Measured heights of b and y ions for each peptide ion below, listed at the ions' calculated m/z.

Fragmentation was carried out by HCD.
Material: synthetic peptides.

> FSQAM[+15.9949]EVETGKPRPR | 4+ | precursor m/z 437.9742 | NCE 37
175.119 13 y1
235.108 6 b2
263.166 15 y4^2
272.172 19 y2
327.214 7 y5^2
347.205 4 y9^3
355.725 22 y6^2
363.166 12 b3
406.248 67 y7^2
434.203 20 b4
470.770 100 y8^2
520.304 33 y9^2
525.326 32 y4
581.239 6 b5
584.825 30 y10^2
658.343 2 y11^2
693.862 3 y12^2
710.281 6 b6
710.442 7 y6
811.490 6 y7
940.532 4 y8

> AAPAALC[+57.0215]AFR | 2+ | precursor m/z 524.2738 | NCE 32
143.081 8 b2
175.119 5 y1
240.134 28 b3
311.171 4 b4
322.187 3 y2
333.673 1 y5^2
382.208 2 b5
393.224 6 y3
453.237 100 y8^2
488.755 2 y9^2
553.255 27 y4
666.339 25 y5
737.376 57 y6
808.413 43 y7
873.429 1 b9
905.466 18 y8

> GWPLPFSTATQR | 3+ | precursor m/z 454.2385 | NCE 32
159.092 10 Imm-W
175.119 26 y1
244.108 100 b2
303.178 5 y2
341.161 11 b3
404.225 10 y3
454.245 12 b4
475.262 10 y4
551.298 5 b5
559.304 16 y10^2
576.310 9 y5
663.342 37 y6
698.366 4 b6
810.410 15 y7
907.463 26 y8

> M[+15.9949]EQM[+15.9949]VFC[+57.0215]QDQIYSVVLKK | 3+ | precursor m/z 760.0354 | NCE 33
147.113 20 y1
275.208 25 y2
277.085 17 b2
388.292 29 y3
405.144 29 b3
418.766 8 y7^2
487.360 28 y4
552.179 34 b4
586.429 12 y5
651.248 55 b5
673.461 39 y6
740.895 15 y12^2
798.316 31 b6
814.429 15 y13^2
836.524 100 y7
949.608 36 y8
958.347 7 b7
1077.667 16 y9
1192.694 18 y10
1201.432 3 b9
1320.752 9 y11
1329.491 3 b10
1480.783 2 y12

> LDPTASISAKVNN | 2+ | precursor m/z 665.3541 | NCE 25
133.061 4 y1
229.118 5 b2
247.104 4 y2
346.172 1 y3
427.219 2 b4
452.248 2 y9^2
474.267 3 y4
498.256 7 b5
545.304 4 y5
551.299 100 y11^2
585.288 4 b6
599.327 2 b12^2
608.812 3 y12^2
632.336 17 y6
698.372 3 b7
745.420 6 y7
832.452 14 y8
903.489 8 y9
984.536 1 b10
1004.537 3 y10
1083.604 3 b11
1101.590 4 y11

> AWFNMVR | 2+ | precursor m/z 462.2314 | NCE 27
175.119 4 y1
258.124 30 b2
274.187 2 y2
405.228 4 y3
426.713 3 y6^2
519.271 21 y4
666.339 100 y5
852.419 2 y6

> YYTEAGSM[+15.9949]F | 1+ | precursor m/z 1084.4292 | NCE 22
313.122 16 y2
327.134 5 b2
400.154 17 y3
428.182 7 b3
457.175 32 y4
528.212 100 y5
557.224 11 b4
628.261 44 b5
657.255 43 y6
685.283 25 b6
758.303 68 y7
772.315 39 b7
919.350 54 b8
921.366 5 y8

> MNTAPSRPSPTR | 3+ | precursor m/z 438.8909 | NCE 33
175.119 17 y1
246.091 14 b2
347.138 5 b3
357.206 1 y6^2
373.219 3 y3
400.722 6 y7^2
449.249 100 y8^2
460.251 1 y4
484.767 43 y9^2
535.291 93 y10^2
557.304 20 y5
592.313 89 y11^2

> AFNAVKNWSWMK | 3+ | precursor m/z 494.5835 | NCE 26
147.113 12 y1
219.113 16 b2
278.153 5 y2
333.156 5 b3
404.193 2 b4
464.233 4 y3
490.245 11 y7^2
539.779 13 y8^2
551.265 8 y4
575.297 15 y9^2
632.319 100 y10^2
705.853 16 y11^2
737.344 6 y5
851.387 15 y6
979.482 14 y7
1078.550 4 y8

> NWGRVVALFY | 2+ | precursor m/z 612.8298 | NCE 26
182.081 22 y1
301.130 4 b2
329.150 56 y2
392.217 9 b7^2
442.234 4 y3
448.759 18 b8^2
513.271 3 y4
522.293 8 b9^2
613.320 7 b5
712.389 13 b6
783.426 26 b7
896.510 100 b8
924.530 15 y8
1043.578 30 b9

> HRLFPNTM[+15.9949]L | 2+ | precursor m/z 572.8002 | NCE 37
132.102 6 y1
277.664 13 b4^2
279.137 20 y2
294.167 35 b2
326.190 20 b5^2
380.185 8 y3
383.211 46 b6^2
407.251 17 b3
433.735 21 b7^2
554.320 100 b4
591.281 11 y5
651.373 5 b5
765.415 72 b6
866.463 16 b7
1013.499 2 b8